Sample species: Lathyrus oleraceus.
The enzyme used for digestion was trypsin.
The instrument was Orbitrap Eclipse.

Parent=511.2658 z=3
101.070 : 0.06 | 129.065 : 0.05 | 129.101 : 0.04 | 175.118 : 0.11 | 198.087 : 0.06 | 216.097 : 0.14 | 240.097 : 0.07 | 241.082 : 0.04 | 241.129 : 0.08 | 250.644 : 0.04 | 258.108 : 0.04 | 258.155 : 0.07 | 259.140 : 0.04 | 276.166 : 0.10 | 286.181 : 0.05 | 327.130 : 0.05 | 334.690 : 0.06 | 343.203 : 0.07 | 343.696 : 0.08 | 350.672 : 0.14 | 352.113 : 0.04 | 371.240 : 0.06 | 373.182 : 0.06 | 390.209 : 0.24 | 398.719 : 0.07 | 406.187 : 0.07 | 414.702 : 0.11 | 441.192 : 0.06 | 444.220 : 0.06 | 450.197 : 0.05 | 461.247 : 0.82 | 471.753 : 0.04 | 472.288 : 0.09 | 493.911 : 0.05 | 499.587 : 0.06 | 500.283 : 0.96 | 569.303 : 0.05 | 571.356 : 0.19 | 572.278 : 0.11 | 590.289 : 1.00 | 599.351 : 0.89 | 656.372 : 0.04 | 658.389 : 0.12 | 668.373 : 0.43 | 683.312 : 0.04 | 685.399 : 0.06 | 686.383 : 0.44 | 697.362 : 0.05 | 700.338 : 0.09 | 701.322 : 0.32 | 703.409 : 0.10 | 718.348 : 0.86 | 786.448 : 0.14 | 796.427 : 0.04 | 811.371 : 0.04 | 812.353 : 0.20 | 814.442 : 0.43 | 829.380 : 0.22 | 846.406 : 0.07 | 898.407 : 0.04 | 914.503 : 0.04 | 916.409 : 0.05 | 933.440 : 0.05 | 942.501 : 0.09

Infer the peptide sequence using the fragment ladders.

Precursor: m/z 511.2658; charge: 3+; neutral mass: 1530.776 Da.

Here is the y series, read from the C-terminus and starting from water plus a proton (19.018):
y1 175.118: +156.100 = R
y2 276.166: +101.048 = T
y3 390.209: +114.043 = N
y4 461.247: +71.038 = A
y5 590.289: +129.042 = E
y6 718.348: +128.059 = Q
y7 846.406: +128.058 = Q
y8 933.440: +87.034 = S
Subtract the last y ion from the whole peptide (MH+): 598.34 = residues not identified by this step

The b series is read from the N-terminus and starts from a proton (1.007):
b2 258.155: +257.148 = a gap that may be E + K, or R + T (this step gives no order)
b3 371.240: +113.085 = L/I
b4 500.283: +129.043 = E
b5 599.351: +99.068 = V
b6 686.383: +87.032 = S
b7 814.442: +128.059 = Q
b8 942.501: +128.059 = Q

Sequence with mass gaps: [257.148 Da]LEVSQQEANTR. L is written for L/I.

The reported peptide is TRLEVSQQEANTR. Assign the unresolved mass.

257.148 = TR (calculated 257.149)
The peptide's calculated mass is 1530.775 Da.

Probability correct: 99%
Peaks accounted for: 590.289 = y5 | 500.283 = b4 | 599.351 = b5 | 718.348 = y6 | 461.247 = y4 | 686.383 = b6 | 668.373 = b6-18 | 814.442 = b7 | 701.322 = y6-17 | 390.209 = y3 | 829.380 = y7-17 | 571.356 = a5 | 786.448 = a7 | 350.672 = y6-18^2 | 216.097 = int(SQ) | 658.389 = a6 | 572.278 = y5-18 | 175.118 = y1 | 414.702 = y7-18^2 | 276.166 = y2 | 472.288 = a4 | 942.501 = b8 | 700.338 = y6-18 | 343.696 = b6^2 | 241.129 = b2-17 | 240.097 = int(QE-18) | 258.155 = b2 | 846.406 = y7 | 398.719 = b7-18^2 | 373.182 = y3-17 | 101.070 = Imm-Q | 334.690 = b6-18^2 | 198.087 = int(SQ-18) | 444.220 = y4-17 | 371.240 = b3 | 933.440 = y8 | 916.409 = y8-17 | 471.753 = b8^2 | 259.140 = y2-17 | 914.503 = a8 | 250.644 = b4^2 | 258.108 = int(QE) | 796.427 = b7-18